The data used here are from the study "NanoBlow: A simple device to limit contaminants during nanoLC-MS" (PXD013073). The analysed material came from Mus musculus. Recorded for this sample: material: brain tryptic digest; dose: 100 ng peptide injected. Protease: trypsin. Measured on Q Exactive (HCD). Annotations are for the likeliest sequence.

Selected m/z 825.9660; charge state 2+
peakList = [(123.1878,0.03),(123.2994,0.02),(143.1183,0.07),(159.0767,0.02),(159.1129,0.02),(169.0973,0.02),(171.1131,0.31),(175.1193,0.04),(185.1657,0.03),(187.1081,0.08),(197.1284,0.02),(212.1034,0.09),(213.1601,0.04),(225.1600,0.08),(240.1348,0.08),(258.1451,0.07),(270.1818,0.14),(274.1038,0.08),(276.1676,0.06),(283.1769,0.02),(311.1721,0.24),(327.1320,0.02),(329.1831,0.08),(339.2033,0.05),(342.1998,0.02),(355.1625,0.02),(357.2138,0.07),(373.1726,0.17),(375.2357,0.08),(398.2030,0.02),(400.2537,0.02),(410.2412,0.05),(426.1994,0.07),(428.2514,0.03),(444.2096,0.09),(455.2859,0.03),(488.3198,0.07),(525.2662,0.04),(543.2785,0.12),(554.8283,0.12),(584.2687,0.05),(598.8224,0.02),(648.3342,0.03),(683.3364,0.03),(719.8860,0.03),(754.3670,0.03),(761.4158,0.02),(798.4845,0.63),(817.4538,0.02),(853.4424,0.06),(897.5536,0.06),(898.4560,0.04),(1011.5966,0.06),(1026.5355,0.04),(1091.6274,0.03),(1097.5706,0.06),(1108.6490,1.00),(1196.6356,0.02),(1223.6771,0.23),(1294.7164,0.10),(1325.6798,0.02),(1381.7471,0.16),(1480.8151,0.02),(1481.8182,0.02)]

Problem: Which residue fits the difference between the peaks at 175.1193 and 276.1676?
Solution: The two peaks differ by 101.0483; this matches threonine (T), residue mass 101.0477.

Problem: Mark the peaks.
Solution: y1 +R (175.1193) | y2 +T (276.1676) | y3 +V (375.2357) | y4 +I (488.3198) | y7 +PNV (798.4845) | y8 +V (897.5536) | y9 +N (1011.5966) | y10 +P (1108.6490) | y10(2+) (554.8283) | y11 +D (1223.6771) | y12 +A (1294.7164) | y13 +S (1381.7471) | y14 +V (1480.8151) | b2 +VA (171.1131) | b3 +V (270.1818) | b4 +S (357.2138) | b5 +A (428.2514) | b6 +D (543.2785) | b8 +PN (754.3670) | b9 +V (853.4424) | y10-NH3 (1091.6274) | b4-H2O (339.2033) | b5-H2O (410.2412) | b6-H2O (525.2662) | a2 (143.1183) | a5 (400.2537) | p-NH3(2+) (817.4538) | internal SA (159.0767) | internal VS-CO (159.1129) | internal VS-H2O (169.0973) | internal VI-CO (185.1657) | internal VS (187.1081) | internal VP (197.1284) | internal PN (212.1034) | internal VI (213.1601) | internal AVS-H2O (240.1348) | internal AVS (258.1451) | internal SAD (274.1038) | internal PNV (311.1721) | internal DPN (327.1320) | internal AVSA (329.1831) | internal VSAD (373.1726) | internal DPNV (426.1994) | y14 iso1 (1481.8182)

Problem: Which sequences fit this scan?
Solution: VAVSADPNVPNVIVTR 0.99